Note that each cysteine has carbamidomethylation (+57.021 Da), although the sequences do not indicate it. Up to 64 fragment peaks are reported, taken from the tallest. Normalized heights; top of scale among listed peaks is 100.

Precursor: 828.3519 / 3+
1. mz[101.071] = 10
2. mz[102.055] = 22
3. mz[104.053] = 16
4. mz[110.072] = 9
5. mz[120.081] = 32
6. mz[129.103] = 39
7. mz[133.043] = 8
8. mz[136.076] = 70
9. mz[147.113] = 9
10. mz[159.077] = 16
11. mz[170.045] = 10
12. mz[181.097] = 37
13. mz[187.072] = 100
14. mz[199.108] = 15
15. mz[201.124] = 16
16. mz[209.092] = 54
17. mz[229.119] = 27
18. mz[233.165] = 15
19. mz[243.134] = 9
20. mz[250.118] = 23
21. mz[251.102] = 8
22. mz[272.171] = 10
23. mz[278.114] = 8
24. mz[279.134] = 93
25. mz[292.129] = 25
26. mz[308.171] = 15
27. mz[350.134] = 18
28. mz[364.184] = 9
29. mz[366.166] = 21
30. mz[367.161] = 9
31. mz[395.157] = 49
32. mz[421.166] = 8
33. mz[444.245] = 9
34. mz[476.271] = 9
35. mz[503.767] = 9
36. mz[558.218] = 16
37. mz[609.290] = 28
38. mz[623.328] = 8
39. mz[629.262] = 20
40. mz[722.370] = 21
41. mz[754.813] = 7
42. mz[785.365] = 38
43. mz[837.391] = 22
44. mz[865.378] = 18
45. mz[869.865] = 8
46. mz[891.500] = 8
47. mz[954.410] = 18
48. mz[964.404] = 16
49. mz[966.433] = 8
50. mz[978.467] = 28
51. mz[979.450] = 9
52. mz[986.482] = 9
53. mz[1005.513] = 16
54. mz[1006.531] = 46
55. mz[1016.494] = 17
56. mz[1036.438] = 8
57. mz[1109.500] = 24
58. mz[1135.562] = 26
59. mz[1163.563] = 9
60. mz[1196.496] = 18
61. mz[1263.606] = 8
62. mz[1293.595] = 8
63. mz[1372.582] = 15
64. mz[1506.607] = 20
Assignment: EPGEYAVHIMCDDEDIKDSPY
Assignment confidence: 90%
Molecular formula: C106H155N25O40S2 | Precursor error: +1.4 ppm | Matched intensity: 58% | Backbone bonds with an ion: 8 of 20 | Source protein: Filamin-B (FLNB, O75369) | Protein's organism: Homo sapiens | Residues the ladder does not order: E1-Y5, A6-C11, K17-D18, P20-Y21
Fragment annotation:
  279.13 y2
  366.17 y3
  609.29 y5
  722.37 y6
  837.39 y7
  966.43 y8
  1196.50 y10
  954.41 y16(2+)
  209.09 b2-H2O
  395.16 b4-H2O
  558.22 b5-H2O
  629.26 b6-H2O
  865.38 b8-H2O
  978.47 b9-H2O
  1109.50 b10-H2O
  102.06 a1
  199.11 a2
  159.08 internal-GE-CO
  187.07 internal-GE
  201.12 internal-DI-CO
  229.12 internal-DI
  308.17 internal-AVH
  350.13 internal-GEY
  444.25 internal-IKDS
  104.05 Imm-M
  110.07 Imm-H
  133.04 Imm-C(cam)
  136.08 Imm-Y

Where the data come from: Source species: Homo sapiens. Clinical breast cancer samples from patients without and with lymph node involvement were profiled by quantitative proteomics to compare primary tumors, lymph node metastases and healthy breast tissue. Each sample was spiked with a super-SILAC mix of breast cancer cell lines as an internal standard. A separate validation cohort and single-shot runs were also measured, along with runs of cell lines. Conditions of this sample: material: cell line. Fragmented using HCD.